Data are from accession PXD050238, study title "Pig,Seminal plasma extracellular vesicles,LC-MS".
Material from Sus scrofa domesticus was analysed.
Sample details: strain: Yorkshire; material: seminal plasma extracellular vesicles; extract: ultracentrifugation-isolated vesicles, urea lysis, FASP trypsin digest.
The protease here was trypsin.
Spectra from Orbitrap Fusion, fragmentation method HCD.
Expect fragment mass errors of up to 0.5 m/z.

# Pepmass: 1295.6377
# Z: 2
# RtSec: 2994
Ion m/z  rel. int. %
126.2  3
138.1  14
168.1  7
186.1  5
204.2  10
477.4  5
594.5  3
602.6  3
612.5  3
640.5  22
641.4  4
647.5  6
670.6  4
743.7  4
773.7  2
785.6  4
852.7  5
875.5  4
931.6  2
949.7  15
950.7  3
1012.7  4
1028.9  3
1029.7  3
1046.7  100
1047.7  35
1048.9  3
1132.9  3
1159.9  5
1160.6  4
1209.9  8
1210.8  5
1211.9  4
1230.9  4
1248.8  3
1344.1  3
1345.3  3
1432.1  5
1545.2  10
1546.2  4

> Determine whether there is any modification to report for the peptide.
No.

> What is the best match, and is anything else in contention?
SSSTGNLLDKEDLALPPPDYGSASR
Probability: 0.99

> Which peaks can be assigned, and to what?
y5 477.4 | y6 640.5 | y6 iso1 641.4 | b7 647.5 | b8-NH3 743.7 | y15-H2O²⁺ 785.6 | y8 852.7 | y9-H2O 931.6 | y9 949.7 | y9 iso1 950.7 | y10 1046.7 | y10 iso1 1047.7 | b11 1132.9 | y11 1159.9 | b14 1432.1 | b15 1545.2 | b15 iso1 1546.2

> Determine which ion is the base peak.
m/z 1046.7 is due to y10, that is, the last 10 residues (PPPDYGSASR), charge 1+.